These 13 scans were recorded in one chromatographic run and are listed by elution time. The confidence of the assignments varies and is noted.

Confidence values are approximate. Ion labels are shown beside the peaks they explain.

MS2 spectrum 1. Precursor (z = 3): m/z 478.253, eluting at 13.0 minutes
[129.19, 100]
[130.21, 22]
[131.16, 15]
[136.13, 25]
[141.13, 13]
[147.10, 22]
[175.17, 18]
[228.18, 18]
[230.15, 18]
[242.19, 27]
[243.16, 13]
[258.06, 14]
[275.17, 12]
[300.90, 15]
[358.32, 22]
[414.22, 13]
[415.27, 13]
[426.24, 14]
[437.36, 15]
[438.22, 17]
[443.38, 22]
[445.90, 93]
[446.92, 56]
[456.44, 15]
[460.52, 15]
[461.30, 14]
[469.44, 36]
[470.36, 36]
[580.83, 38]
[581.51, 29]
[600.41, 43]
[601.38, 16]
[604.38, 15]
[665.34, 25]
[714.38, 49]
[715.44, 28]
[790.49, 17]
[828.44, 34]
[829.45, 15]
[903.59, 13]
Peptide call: none found

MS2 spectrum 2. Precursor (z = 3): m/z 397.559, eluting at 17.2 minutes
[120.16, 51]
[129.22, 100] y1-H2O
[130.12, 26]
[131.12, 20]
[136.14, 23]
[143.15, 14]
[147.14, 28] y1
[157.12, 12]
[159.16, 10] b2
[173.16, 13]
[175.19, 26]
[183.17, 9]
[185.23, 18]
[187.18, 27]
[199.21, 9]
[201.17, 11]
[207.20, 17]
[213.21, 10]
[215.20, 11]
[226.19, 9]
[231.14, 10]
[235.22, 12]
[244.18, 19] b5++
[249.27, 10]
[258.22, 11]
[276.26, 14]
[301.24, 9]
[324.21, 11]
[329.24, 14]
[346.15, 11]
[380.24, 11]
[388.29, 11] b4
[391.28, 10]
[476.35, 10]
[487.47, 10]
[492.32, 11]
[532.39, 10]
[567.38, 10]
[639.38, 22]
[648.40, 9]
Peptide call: SATKVTEDVIK
Estimated confidence: low, 50%

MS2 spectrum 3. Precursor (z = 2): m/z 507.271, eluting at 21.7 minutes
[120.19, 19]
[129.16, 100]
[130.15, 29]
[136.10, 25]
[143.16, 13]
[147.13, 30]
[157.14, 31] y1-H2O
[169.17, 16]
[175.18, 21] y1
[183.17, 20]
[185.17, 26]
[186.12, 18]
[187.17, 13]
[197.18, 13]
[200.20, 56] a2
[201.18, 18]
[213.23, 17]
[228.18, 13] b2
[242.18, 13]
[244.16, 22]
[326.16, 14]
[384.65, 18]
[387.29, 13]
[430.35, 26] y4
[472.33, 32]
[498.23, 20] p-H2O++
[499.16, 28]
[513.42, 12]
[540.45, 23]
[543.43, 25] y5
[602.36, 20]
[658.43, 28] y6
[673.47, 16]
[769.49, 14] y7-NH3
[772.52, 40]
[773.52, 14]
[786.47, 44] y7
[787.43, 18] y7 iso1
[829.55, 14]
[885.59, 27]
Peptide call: NIQDLPASR
Estimated confidence: high, 90%

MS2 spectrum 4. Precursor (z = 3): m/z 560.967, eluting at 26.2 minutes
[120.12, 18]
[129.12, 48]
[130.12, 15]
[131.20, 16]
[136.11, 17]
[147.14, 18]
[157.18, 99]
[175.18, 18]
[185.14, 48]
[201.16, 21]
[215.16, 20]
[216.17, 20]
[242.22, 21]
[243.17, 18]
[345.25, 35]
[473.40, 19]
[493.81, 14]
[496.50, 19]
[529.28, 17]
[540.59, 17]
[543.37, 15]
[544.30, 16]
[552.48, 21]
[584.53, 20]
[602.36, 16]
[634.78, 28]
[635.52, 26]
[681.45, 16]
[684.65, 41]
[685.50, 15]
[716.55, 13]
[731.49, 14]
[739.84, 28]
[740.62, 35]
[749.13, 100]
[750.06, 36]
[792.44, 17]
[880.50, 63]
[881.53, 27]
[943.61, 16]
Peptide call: not identified

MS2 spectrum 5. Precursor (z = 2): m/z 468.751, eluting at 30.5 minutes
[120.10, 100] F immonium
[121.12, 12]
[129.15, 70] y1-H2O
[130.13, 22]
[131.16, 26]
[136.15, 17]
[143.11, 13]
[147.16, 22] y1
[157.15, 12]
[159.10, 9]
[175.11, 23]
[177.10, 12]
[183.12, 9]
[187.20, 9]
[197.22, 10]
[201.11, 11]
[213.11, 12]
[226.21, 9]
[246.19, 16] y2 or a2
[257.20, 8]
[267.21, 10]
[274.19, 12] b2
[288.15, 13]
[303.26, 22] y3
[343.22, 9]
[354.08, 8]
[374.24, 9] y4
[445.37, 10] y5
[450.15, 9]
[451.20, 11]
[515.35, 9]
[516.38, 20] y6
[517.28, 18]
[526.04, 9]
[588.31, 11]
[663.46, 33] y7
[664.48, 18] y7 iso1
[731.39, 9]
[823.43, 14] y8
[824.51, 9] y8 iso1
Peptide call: LC[Carbamidomethyl]FAAAGVK
Estimated confidence: very high, 99%
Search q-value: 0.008

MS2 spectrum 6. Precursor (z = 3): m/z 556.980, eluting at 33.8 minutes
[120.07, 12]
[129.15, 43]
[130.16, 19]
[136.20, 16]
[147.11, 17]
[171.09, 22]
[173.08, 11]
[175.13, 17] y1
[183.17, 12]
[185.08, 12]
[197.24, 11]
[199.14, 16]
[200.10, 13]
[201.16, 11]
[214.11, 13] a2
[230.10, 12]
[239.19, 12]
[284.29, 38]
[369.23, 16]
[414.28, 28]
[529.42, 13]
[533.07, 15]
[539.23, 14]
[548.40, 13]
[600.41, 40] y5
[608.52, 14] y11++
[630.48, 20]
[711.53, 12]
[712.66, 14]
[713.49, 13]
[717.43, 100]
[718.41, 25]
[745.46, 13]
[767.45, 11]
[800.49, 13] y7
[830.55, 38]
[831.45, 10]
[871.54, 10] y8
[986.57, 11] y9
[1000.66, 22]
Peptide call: QIVITQDASLPEAKR
Estimated confidence: high, 90%
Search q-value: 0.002

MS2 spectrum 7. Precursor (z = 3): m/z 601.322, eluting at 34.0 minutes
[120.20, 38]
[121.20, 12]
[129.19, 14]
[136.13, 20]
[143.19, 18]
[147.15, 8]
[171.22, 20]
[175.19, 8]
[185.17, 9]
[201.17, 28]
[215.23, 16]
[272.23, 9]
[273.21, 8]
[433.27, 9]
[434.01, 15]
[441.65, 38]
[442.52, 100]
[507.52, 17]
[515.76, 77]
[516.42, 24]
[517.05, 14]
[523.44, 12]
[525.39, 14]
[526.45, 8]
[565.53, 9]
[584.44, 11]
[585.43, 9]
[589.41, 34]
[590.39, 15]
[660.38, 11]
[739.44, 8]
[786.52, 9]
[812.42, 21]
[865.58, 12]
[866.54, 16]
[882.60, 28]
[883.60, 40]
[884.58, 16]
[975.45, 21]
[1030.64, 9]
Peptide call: no confident match

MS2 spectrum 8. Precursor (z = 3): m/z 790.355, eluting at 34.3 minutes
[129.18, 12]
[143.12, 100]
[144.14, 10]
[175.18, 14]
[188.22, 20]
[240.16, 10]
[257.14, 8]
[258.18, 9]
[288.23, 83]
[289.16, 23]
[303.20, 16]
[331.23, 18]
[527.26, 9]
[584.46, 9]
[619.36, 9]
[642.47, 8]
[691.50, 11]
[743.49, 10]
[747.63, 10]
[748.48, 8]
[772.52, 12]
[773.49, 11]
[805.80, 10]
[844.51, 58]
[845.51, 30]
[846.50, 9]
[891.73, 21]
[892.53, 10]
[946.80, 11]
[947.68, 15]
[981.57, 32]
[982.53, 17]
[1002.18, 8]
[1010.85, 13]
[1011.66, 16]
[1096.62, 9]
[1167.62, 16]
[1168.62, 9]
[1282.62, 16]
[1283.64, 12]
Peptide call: none found

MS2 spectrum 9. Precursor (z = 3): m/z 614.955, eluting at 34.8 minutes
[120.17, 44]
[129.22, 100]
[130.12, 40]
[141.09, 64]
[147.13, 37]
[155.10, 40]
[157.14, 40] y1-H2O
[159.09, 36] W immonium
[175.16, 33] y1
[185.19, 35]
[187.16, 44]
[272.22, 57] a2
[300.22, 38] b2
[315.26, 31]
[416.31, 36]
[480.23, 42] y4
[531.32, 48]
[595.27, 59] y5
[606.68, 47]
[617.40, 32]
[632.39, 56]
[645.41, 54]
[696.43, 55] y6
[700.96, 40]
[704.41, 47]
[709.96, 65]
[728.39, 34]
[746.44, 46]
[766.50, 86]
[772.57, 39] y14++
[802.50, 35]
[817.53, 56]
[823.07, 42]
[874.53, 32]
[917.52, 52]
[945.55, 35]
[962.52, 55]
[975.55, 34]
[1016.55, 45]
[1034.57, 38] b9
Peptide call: LWSSKDTTDLTDASM[Oxidation]R
Estimated confidence: high, 90%
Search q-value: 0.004; Taxon: Exaiptasia diaphana

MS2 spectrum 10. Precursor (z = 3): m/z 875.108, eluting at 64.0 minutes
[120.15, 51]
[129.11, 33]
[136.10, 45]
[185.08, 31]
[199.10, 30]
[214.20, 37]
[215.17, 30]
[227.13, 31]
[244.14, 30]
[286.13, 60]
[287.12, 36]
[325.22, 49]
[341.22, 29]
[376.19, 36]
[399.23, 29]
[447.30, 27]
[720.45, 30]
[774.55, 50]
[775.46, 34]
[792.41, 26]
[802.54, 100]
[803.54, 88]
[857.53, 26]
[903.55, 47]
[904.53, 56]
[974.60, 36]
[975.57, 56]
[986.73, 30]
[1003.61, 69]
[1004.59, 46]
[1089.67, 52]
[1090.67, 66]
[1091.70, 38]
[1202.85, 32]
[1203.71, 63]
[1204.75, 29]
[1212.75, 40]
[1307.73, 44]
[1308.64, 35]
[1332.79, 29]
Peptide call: none found

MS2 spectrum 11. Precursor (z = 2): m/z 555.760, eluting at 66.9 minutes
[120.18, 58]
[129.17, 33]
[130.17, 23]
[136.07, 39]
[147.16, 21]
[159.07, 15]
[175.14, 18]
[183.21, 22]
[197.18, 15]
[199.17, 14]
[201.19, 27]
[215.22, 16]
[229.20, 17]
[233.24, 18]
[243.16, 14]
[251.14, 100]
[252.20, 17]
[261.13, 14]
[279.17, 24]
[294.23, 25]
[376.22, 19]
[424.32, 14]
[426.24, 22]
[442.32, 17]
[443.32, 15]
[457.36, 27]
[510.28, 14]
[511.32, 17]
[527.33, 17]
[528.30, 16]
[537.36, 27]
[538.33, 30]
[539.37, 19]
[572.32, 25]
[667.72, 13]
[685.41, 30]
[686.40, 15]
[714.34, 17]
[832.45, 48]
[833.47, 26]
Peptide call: unidentified

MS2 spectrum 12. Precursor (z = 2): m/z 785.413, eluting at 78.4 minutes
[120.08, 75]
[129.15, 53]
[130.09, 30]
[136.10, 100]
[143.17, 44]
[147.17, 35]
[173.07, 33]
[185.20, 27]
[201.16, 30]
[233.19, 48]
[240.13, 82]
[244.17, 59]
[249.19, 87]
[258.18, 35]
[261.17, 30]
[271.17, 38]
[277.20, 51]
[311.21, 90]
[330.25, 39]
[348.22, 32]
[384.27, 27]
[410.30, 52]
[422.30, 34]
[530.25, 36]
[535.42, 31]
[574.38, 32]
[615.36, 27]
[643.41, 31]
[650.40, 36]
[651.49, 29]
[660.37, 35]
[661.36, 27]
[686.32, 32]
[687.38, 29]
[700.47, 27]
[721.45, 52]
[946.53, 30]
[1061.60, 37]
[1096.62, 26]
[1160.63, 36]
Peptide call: unidentified

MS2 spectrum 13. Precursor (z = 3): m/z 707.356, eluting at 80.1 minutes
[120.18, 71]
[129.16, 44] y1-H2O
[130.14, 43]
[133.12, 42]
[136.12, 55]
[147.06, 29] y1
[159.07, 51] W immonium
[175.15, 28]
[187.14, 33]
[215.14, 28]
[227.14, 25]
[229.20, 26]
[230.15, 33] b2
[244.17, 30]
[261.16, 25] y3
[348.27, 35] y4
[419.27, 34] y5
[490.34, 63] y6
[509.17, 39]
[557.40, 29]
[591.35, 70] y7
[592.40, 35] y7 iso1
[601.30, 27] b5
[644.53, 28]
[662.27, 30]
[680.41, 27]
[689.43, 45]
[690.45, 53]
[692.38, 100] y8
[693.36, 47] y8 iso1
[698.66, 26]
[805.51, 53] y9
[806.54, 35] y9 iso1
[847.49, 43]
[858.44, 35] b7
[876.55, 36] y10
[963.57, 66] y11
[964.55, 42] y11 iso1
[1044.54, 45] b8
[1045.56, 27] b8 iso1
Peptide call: DNEELKEWISALTTAASGGK
Estimated confidence: very high, 99%
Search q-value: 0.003

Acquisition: The biological material was derived from Exaiptasia diaphana. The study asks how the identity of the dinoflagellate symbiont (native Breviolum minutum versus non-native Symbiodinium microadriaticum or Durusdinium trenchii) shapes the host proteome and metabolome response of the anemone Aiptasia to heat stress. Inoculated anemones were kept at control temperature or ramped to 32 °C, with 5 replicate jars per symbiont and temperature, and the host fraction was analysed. Sample conditions: material: host tissue fraction (symbionts removed). The proteins were cleaved with trypsin. Precursors were fragmented using HCD; instrument: Orbitrap Fusion Lumos. Expect fragment mass errors of up to 0.5 m/z.